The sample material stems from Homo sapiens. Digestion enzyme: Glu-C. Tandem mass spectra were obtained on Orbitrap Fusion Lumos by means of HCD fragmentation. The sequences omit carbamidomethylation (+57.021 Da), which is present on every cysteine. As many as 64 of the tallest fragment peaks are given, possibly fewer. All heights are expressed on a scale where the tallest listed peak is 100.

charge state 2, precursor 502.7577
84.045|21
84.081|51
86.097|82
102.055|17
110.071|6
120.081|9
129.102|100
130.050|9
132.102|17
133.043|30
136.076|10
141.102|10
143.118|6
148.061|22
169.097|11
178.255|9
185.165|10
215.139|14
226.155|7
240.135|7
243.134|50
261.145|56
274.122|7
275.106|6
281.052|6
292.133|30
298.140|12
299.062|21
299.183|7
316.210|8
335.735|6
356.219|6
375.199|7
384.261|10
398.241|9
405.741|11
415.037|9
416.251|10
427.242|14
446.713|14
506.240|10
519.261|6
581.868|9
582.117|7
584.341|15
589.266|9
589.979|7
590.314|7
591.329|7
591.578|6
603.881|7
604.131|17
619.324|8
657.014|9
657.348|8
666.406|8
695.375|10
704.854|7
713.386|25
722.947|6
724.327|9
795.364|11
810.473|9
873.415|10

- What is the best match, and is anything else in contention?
  KSLSPAECL
Confidence: 99%

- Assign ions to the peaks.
  immonium E-H2O = 84.045, immonium K-NH3 = 84.081, immonium L/I = 86.097, immonium E = 102.055, y1 = 132.102, immonium C(cam) = 133.043, y2-H2O = 274.122, y2 = 292.133, PAE internal = 298.140, b4-H2O = 398.241, b4 = 416.251, b6 = 584.341, y5 = 589.266, b7-H2O = 695.375, b7 = 713.386, b8 = 873.415

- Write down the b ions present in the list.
  b4, b6, b7 and b8.